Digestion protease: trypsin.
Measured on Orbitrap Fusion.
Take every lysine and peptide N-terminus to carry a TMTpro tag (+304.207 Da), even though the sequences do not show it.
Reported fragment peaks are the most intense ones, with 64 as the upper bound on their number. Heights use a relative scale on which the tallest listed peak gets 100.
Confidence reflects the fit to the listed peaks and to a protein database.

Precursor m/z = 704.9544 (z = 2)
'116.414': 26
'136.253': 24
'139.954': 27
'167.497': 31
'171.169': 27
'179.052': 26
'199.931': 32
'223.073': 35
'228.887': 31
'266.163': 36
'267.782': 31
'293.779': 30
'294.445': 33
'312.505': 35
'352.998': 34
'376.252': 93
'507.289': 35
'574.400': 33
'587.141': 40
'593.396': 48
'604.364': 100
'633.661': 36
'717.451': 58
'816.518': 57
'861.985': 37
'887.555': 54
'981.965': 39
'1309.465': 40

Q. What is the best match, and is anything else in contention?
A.
  ALDLVAAK: 0.99

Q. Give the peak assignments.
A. b1 376.252, y3 593.396, b3 604.364, b4 717.451, b5 816.518, b6 887.555

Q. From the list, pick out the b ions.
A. b1, b3, b4, b5 and b6.

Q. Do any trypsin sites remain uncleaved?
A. Zero.

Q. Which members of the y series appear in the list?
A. y3.